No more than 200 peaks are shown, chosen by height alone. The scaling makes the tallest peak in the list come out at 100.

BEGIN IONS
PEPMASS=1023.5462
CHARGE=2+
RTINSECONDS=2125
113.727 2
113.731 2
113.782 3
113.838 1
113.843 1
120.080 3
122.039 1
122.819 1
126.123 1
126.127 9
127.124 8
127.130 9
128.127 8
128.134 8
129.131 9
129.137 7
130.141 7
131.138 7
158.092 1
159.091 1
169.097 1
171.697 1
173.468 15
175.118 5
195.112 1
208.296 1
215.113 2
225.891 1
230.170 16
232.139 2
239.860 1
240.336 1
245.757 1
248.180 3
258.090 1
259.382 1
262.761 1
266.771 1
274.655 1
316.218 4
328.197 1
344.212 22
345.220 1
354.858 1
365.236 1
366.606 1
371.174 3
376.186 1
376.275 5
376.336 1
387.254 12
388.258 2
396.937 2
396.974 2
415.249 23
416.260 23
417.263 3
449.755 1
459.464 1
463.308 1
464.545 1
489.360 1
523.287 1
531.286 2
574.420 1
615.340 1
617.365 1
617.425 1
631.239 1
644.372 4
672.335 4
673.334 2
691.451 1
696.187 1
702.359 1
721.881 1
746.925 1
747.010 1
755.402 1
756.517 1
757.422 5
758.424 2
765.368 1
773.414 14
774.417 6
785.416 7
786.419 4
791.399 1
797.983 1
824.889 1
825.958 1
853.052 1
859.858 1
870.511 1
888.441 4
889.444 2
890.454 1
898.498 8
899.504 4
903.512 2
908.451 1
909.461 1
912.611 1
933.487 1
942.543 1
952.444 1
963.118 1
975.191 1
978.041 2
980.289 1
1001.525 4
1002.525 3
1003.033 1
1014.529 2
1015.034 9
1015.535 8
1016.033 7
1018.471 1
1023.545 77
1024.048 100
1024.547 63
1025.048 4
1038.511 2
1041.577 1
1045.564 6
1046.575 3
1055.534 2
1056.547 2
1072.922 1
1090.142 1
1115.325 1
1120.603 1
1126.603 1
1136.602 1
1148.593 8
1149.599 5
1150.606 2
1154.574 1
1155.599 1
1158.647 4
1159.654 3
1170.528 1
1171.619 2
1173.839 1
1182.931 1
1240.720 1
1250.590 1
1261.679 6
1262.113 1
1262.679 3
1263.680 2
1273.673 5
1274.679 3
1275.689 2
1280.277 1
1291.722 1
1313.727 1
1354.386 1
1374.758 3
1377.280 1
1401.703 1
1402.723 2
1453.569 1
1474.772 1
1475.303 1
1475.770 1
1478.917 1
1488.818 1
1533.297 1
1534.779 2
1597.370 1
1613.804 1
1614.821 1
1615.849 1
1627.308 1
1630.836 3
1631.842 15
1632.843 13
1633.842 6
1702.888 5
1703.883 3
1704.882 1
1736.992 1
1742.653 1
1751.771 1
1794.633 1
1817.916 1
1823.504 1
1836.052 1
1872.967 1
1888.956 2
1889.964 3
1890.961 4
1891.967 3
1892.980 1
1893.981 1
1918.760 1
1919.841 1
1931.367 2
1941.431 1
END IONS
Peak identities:
* 175.12 = y1+
* 232.14 = y2+
* 345.22 = y3+
* 416.26 = y4+
* 531.29 = y5+
* 644.37 = y6+
* 773.41 = y7+
* 888.44 = y8+
* 1001.53 = y9+
* 1148.59 = y10+
* 1261.68 = y11+
* 1374.76 = y12+
* 1534.78 = y13+
* 1631.84 = y14+
* 1702.89 = y15+
* 344.21 = b1+
* 415.25 = b2+
* 672.34 = b4+
* 785.42 = b5+
* 898.50 = b6+
* 1045.56 = b7+
* 1158.65 = b8+
* 1273.67 = b9+
* 1402.72 = b10+
* 1630.84 = b12+
* 158.09 = y1-NH3+
* 215.11 = y2-NH3+
* 328.20 = y3-NH3+
* 755.40 = y7-H2O+
* 1614.82 = y14-NH3+
* 1613.80 = b12-NH3+
* 316.22 = a1+
* 387.25 = a2+
* 757.42 = a5+
* 1014.53 = parent-H2O++
* 1015.03 = parent-NH3++
* 1023.55 = parent++
* 169.10 = internal AP
* 258.09 = internal PC[Carbamidomethyl]
* 371.17 = internal PC[Carbamidomethyl]I
* 376.19 = internal FID
* 120.08 = imm. F
* 230.17 = tag ion
* 126.12 = tag reporter
* 126.13 = tag reporter
* 127.12 = tag reporter
* 127.13 = tag reporter
* 128.13 = tag reporter
* 128.13 = tag reporter
* 129.13 = tag reporter
* 129.14 = tag reporter
* 130.14 = tag reporter
* 131.14 = tag reporter
* 388.26 = a2+ 13C
* 417.26 = y4+ 13C
* 673.33 = b4+ 13C
* 758.42 = a5+ 13C
* 774.42 = y7+ 13C
* 786.42 = b5+ 13C
* 889.44 = y8+ 13C
* 890.45 = y8+ 13C2
* 899.50 = b6+ 13C
* 1002.53 = y9+ 13C
* 1015.54 = parent-NH3++ 13C
* 1016.03 = parent-NH3++ 13C2
* 1024.05 = parent++ 13C
* 1024.55 = parent++ 13C2
* 1025.05 = parent++ 13C3
* 1046.58 = b7+ 13C
* 1149.60 = y10+ 13C
* 1150.61 = y10+ 13C2
* 1159.65 = b8+ 13C
* 1262.68 = y11+ 13C
* 1263.68 = y11+ 13C2
* 1274.68 = b9+ 13C
* 1275.69 = b9+ 13C2
* 1632.84 = y14+ 13C
* 1633.84 = y14+ 13C2
* 1703.88 = y15+ 13C
* 1704.88 = y15+ 13C2
Matches:
1) [TMT6plex]-NAPC[Carbamidomethyl]IIFIDEIDAIGR (99%)
Modified residues: a TMT 6/10/11-plex tag on the N-terminus and carbamidomethylation on C4
Elemental formula: C88[13C]4H149N22[15N]O27S
Precursor mass error: -2.0 ppm
Cleavages seen: 15 of 15
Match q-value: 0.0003
Protein match: Mitochondrial respiratory chain complexes assembly protein rca1-like protein (CTHT_0029080, G0S820)
Residues: 548-563

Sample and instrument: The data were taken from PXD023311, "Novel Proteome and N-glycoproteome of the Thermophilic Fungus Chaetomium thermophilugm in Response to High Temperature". The sample was sourced from Thermochaetoides thermophila. Conditions of this sample: strain: CGMCC 3.17990; material: mycelium; medium: CCM medium; time: 3 days growth; temperature: 30, 50 and 55 °C mixed in one TMT set; fraction: 18. The protein sample was treated with trypsin for digestion. Peptides were fragmented with HCD and the spectra were recorded on Q Exactive Plus.